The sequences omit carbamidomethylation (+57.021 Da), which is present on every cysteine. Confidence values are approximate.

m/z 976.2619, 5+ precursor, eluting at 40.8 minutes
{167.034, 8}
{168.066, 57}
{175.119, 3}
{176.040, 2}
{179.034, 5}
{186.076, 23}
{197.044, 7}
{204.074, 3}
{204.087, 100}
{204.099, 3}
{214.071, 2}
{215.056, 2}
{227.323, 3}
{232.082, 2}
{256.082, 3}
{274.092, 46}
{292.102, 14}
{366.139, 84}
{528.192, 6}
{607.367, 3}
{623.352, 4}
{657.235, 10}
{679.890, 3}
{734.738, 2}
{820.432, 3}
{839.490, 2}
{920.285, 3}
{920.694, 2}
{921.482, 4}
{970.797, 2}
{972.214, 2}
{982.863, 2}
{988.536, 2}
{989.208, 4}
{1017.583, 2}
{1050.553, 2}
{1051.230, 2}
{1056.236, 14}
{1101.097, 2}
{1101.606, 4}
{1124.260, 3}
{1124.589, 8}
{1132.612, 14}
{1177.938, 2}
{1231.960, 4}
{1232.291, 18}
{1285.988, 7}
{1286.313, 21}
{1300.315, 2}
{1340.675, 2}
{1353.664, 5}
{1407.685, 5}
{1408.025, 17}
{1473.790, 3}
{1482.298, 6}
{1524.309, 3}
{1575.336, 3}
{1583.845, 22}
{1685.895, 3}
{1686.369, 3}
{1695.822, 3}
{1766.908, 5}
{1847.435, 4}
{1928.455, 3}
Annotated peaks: 175.119 = y1; 820.432 = y7; 921.482 = y8; 607.367 = b5; 1017.583 = b9; 1132.612 = b10; 623.352 = b11++; 679.890 = b12++; 168.066 = HexNAc-2H2O oxonium; 186.076 = HexNAc-H2O oxonium; 204.087 = HexNAc oxonium; 274.092 = NeuAc-H2O oxonium; 292.102 = NeuAc oxonium; 366.139 = HexHexNAc oxonium; 528.192 = Hex2HexNAc oxonium; 657.235 = HexHexNAcNeuAc oxonium; 988.536 = Y0+++; 1056.236 = Y1+++; 1177.938 = Y3+++; 1231.960 = Y4+++; 1482.298 = Y0++; 1583.845 = Y1++; 1847.435 = Y4++; 1928.455 = Y5++
Peptide: LSLHRPALEDLLLGSEAN[Glycan:HexNAc4Hex5NeuAc1]LTCTLTGLR (prob. 90%)
PTMs: an N-glycan of composition HexNAc4Hex5NeuAc1 on N18
Calculated mass: 4876.2680 Da
Precursor error: +1.0 ppm
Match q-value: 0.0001
Order taken from the database: L1-R5, P6-E9, L13-L19, C21-L26

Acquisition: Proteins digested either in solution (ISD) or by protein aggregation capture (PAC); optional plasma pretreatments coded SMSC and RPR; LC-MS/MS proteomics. Conditions of this sample: material: plasma. Digestion enzyme: trypsin. Ion dissociation was performed by HCD.